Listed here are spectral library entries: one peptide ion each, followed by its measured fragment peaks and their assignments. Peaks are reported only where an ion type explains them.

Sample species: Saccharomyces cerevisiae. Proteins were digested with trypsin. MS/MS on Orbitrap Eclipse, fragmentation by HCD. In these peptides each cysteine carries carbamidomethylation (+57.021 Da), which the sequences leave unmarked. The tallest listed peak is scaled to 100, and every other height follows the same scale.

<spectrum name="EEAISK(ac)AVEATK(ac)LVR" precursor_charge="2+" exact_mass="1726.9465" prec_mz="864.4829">
<mz>175.119 201.087 201.124 231.098 240.135 241.083 242.150 258.145 259.093 272.161 274.188 300.156 311.172 312.120 329.183 330.130 341.219 353.219 371.229 387.273 415.220 425.204 428.252 442.267 443.215 512.237 530.248 557.379 658.426 682.342 700.353 729.463 753.379 771.389 840.495 858.506 939.564 957.574 1010.601 1028.611 1198.717 1267.740 1285.750 1398.835 1469.872</mz>
<intensity>11.2 1.6 2.1 4.9 6.6 7.2 2.1 8.8 19.1 2.7 5.9 1.4 1.8 20.2 11.0 43.1 1.5 3.6 1.5 5.7 5.1 7.7 2.9 3.4 5.3 3.9 1.8 6.4 13.6 3.5 2.8 27.1 3.5 4.0 3.1 59.1 2.0 66.9 3.0 96.8 33.3 5.3 100.0 11.0 3.8</intensity>
<assignment>"y1" "internal-EA" "internal-IS" "a2" "internal-SK(ac)-H2O" "b2-H2O" "internal-K(ac)A" "internal-SK(ac)" "b2" "internal-TK(ac)" "y2" "internal-AVE" "internal-SK(ac)A-H2O" "b3-H2O" "internal-SK(ac)A" "b3" "internal-K(ac)AV" "internal-ISK(ac)-H2O" "internal-ISK(ac)" "y3" "a4" "b4-H2O" "internal-SK(ac)AV" "internal-AISK(ac)" "b4" "b5-H2O" "b5" "y4" "y5" "b6-H2O" "b6" "y6" "b7-H2O" "b7" "y7-H2O" "y7" "y8-H2O" "y8" "y9-H2O" "y9" "y10" "y11-H2O" "y11" "y12" "y13"</assignment>
</spectrum>
Confidence in the match: 90%